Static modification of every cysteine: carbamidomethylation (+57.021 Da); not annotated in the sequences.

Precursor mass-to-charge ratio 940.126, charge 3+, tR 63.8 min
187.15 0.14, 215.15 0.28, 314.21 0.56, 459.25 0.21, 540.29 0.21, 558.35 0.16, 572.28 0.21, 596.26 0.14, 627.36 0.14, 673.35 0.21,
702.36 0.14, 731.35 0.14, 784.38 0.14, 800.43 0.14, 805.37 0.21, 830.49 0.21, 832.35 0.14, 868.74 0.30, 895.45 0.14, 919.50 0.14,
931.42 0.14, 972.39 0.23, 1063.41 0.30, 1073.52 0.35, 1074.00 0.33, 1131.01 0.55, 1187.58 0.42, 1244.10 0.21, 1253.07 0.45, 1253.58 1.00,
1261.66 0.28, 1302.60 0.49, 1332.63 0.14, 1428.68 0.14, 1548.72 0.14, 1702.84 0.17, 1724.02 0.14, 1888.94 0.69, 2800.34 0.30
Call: TLVMLDEQGEQLERIEEGMDQINK
Match confidence: 90%
Close rivals: none
Formula: C117H196N32O44S2; Bonds covered: 9 of 23; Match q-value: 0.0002; Neutral mass: 2817.356 Da
Peak labels: 805.37 is y7 | 731.35 is y12^2 | 1702.84 is y14 | 1888.94 is y16 | 1073.52 is y18^2 | 1131.01 is y19^2 | 1187.58 is y20^2 | 1253.07 is y21^2 | 1302.60 is y22^2 | 314.21 is b3 | 673.35 is b6 | 1244.10 is y21-18^2 | 784.38 is b7-18 | 1253.58 is y21^2 M+1

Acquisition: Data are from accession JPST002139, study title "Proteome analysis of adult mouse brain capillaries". The sample originates from Mus musculus. Recorded for this sample: time: adult. Protein digestion was performed with trypsin. Tandem mass spectra were obtained on TripleTOF 5600.